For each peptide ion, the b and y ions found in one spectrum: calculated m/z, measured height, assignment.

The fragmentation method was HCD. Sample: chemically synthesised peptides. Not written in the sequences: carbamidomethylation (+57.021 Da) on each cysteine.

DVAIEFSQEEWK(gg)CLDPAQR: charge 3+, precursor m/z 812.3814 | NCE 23
175.119	5	y1
215.103	36	b2
286.140	60	b3
303.178	2	y2
374.215	1	y3
399.224	20	b4
430.208	2	y7^2
471.267	52	y4
528.266	11	b5
551.277	9	y8^2
586.294	18	y5
644.317	7	y9^2
675.335	5	b6
699.378	9	y6
708.838	2	y10^2
762.367	3	b7
773.359	4	y11^2
788.868	2	b12^2
837.389	5	y12^2
859.409	20	y7
880.905	18	y13^2
954.439	30	y14^2
1018.960	49	y15^2
1019.468	100	b9
1066.983	1	b17^2
1075.502	18	y16^2
1101.547	6	y8
1111.021	19	y17^2
1148.511	2	b10
1287.626	4	y9
1334.590	2	b11
1416.669	2	y10

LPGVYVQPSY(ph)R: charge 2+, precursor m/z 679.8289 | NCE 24
175.119	5	y1
211.144	7	b2
268.166	7	b3
367.234	29	b4
530.297	11	b5
574.760	6	y9^2
602.233	49	y4
623.287	100	y10^2
629.366	19	b6
730.292	20	y5
757.424	20	b7
829.360	28	y6
992.424	59	y7
1091.492	4	y8
1148.514	18	y9
1245.566	2	y10

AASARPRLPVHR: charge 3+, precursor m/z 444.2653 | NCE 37
143.081	30	b2
175.119	100	y1
230.114	4	b3
254.653	3	y4^2
312.178	8	y2
355.706	33	b7^2
411.246	5	y3
412.248	3	b8^2
437.772	17	y7^2
457.252	16	b5
508.299	36	y4
510.309	16	b10^2
578.839	20	b11^2
594.857	10	y10^2
621.383	14	y5
630.376	10	y11^2
1019.611	4	b10

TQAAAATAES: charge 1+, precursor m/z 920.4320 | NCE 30
230.114	32	b2
301.151	60	b3
306.130	10	y3
372.188	100	b4
443.225	64	b5
478.214	12	y5
514.262	3	b6
549.251	8	y6
615.310	20	b7
620.289	3	y7
691.326	2	y8

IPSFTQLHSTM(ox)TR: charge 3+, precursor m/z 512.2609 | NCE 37
175.119	26	y1
211.144	14	b2
212.105	5	y3^2
276.167	8	y2
374.674	36	y6^2
423.202	3	y3
431.216	15	y7^2
445.245	3	b4
495.245	12	y8^2
524.250	23	y4
545.769	48	y9^2
611.282	95	y5
619.303	37	y10^2
662.819	78	y11^2
674.351	11	b6
711.346	18	y12^2
748.341	100	y6
861.425	37	y7
989.483	14	y8
1090.531	11	y9

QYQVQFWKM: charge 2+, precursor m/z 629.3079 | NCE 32
150.058	22	y1
278.153	100	y2
292.129	30	b2
420.188	17	b3
464.233	34	y3
519.256	8	b4
611.301	35	y4
739.360	34	y5
838.428	26	y6
966.487	26	y7
1129.550	9	y8

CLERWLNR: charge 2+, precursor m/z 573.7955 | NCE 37
175.119	100	y1
274.122	25	b2
289.162	15	y2
372.717	29	y5^2
402.246	15	y3
403.165	10	b3
559.266	24	b4
588.325	40	y4
745.345	9	b5
858.429	13	b6
972.472	33	b7